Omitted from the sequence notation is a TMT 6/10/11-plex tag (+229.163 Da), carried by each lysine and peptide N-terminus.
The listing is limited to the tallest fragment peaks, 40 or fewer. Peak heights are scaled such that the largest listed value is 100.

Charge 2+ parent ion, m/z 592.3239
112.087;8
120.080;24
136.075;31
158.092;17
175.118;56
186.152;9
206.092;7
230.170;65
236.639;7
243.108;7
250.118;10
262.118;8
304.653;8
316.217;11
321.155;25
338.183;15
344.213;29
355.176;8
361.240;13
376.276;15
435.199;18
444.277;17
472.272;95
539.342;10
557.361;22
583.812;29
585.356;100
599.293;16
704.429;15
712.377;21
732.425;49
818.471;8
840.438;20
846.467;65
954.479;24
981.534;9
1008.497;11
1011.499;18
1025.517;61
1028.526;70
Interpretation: NQLFNYR
Confidence: near certain, 99%
Modified residues: only the fixed ones | Elemental formula: C51[13C]4H83N14[15N]O14 | Matched intensity: 73% | Bonds covered: 6 of 6 | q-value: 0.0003
Assignments:
R-NH3 immonium 112.087
F immonium 120.080
Y immonium 136.075
y(1)-NH3 158.092
y(1) 175.118
cleaved tag 230.170
int(FN) 262.118
a(1) 316.217
y(2)-NH3 321.155
y(2) 338.183
b(1) 344.213
y(3)-NH3 435.199
a(2) 444.277
b(2) 472.272
a(3) 557.361
parent-NH3++ 583.812
b(3) 585.356
y(4) 599.293
a(4) 704.429
y(5) 712.377
b(4) 732.425
a(5) 818.471
y(6) 840.438
b(5) 846.467

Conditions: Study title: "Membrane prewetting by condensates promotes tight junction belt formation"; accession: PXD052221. Taxonomy: Canis lupus familiaris. Time-resolved APEX2 proximity proteomics of ZO-1 in MDCK-II cells after a calcium switch, to follow how tight junction composition changes during belt assembly. Samples are compared with the calcium-depleted state (time zero) using TMT10plex labelling. APEX2 biotin-phenol labelling, SP3 digestion with trypsin, TMT10plex labelling, high-pH fractionation into 6 fractions, nanoLC on Orbitrap Fusion Lumos, data-dependent acquisition. Conditions of this sample: strain: MDCK-II. The peptides come from proteins digested with trypsin. The instrument used was Orbitrap Fusion Lumos.